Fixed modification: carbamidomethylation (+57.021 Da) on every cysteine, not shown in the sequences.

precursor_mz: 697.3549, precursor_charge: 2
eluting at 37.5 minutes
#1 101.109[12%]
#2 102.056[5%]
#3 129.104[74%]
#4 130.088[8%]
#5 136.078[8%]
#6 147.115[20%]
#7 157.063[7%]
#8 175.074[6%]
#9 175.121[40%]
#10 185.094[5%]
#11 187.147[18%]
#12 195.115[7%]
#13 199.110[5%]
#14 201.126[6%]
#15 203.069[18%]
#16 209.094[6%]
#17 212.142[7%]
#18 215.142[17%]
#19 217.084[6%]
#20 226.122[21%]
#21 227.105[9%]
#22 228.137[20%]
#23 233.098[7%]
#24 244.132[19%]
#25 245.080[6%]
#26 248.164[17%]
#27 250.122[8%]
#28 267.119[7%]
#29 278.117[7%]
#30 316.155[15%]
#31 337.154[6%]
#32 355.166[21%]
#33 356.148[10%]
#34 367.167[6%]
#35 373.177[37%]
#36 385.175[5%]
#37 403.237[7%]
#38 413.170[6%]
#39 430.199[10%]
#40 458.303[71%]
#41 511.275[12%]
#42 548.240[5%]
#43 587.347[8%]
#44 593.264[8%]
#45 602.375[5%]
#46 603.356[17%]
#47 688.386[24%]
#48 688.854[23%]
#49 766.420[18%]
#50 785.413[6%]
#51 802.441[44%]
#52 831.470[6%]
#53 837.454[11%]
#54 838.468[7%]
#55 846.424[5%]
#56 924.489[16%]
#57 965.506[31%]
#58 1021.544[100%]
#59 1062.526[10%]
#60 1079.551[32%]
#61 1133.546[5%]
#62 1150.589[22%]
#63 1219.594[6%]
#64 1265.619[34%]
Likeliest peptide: KDEPSAYTVLDR
How sure: highly likely
Modifications: none; Monoisotopic mass: 1392.6885 Da; Precursor error: +4.8 ppm; Explained intensity: 45%; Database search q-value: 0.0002; Observed mass: 1392.695 Da; Order not shown by the fragments: T8-V9, L10-D11
Fragment assignments:
#1 101.109[12%] (a(1))
#2 102.056[5%] (immonium E)
#3 129.104[74%] (?)
#4 130.088[8%] (?)
#5 136.078[8%] (immonium Y)
#6 147.115[20%] (?)
#7 157.063[7%] (?)
#8 175.074[6%] (?)
#9 175.121[40%] (y(1))
#10 185.094[5%] (internal PS)
#11 187.147[18%] (?)
#12 195.115[7%] (?)
#13 199.110[5%] (?)
#14 201.126[6%] (internal TV)
#15 203.069[18%] (?)
#16 209.094[6%] (?)
#17 212.142[7%] (?)
#18 215.142[17%] (?)
#19 217.084[6%] (internal DE-CO)
#20 226.122[21%] (b(2)-H2O)
#21 227.105[9%] (b(2)-NH3)
#22 228.137[20%] (?)
#23 233.098[7%] (?)
#24 244.132[19%] (b(2))
#25 245.080[6%] (internal DE)
#26 248.164[17%] (?)
#27 250.122[8%] (?)
#28 267.119[7%] (?)
#29 278.117[7%] (?)
#30 316.155[15%] (?)
#31 337.154[6%] (?)
#32 355.166[21%] (b(3)-H2O)
#33 356.148[10%] (b(3)-NH3)
#34 367.167[6%] (?)
#35 373.177[37%] (b(3))
#36 385.175[5%] (internal EPSA)
#37 403.237[7%] (y(3))
#38 413.170[6%] (?)
#39 430.199[10%] (?)
#40 458.303[71%] (?)
#41 511.275[12%] (y(9)++)
#42 548.240[5%] (?)
#43 587.347[8%] (?)
#44 593.264[8%] (?)
#45 602.375[5%] (?)
#46 603.356[17%] (y(5))
#47 688.386[24%] (?)
#48 688.854[23%] (parent-NH3++)
#49 766.420[18%] (y(6))
#50 785.413[6%] (?)
#51 802.441[44%] (?)
#52 831.470[6%] (?)
#53 837.454[11%] (y(7))
#54 838.468[7%] (?)
#55 846.424[5%] (?)
#56 924.489[16%] (y(8))
#57 965.506[31%] (?)
#58 1021.544[100%] (y(9))
#59 1062.526[10%] (?)
#60 1079.551[32%] (?)
#61 1133.546[5%] (?)
#62 1150.589[22%] (y(10))
#63 1219.594[6%] (b(11))
#64 1265.619[34%] (y(11))

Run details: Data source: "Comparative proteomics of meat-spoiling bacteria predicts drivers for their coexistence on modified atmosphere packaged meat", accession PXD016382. Conditions of this sample: material: bacterial cells; medium: meat simulation medium; time: exponential growth phase. Digestion protease: trypsin. Tandem mass spectra were obtained on Q Exactive HF-X by means of HCD fragmentation.